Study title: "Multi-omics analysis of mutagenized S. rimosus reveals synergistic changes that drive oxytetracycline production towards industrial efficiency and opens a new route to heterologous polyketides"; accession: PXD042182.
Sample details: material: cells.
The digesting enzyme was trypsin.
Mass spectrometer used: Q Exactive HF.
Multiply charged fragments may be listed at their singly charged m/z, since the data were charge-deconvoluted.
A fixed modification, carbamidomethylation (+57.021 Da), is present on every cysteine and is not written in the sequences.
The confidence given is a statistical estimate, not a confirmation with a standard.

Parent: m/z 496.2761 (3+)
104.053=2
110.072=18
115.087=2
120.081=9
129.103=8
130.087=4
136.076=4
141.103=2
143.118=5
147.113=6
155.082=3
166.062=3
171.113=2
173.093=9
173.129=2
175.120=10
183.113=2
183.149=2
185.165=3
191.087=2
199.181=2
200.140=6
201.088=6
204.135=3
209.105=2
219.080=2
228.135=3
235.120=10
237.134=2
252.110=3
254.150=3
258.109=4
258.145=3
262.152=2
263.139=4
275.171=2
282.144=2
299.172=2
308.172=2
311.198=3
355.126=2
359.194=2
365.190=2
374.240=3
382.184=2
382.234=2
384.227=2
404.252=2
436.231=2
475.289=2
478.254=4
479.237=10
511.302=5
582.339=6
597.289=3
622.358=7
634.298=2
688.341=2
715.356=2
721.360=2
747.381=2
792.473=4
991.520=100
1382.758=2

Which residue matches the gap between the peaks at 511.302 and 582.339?
The two peaks differ by 71.037; this matches alanine (A), residue mass 71.037.

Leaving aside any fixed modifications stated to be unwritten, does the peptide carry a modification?
No modifications to list.

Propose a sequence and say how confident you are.
NLNHLEAIAHVQK [confident, 99%]

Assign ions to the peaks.
110.072 (H immonium); 129.103 (y1-18); 130.087 (y1-17); 147.113 (y1); 200.140 (a2); 228.135 (b2); 258.145 (y2-17); 275.171 (y2); 308.172 (internal AHV); 374.240 (y3); 436.231 (internal AHVQ); 479.237 (b4); 511.302 (y4); 582.339 (y5); 721.360 (b6)

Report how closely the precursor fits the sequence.
Error +0.8 ppm vs. calculated m/z 496.2757.

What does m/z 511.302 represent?
The ion at m/z 511.302 is y4, corresponding to the last 4 residues (HVQK), charge 1+.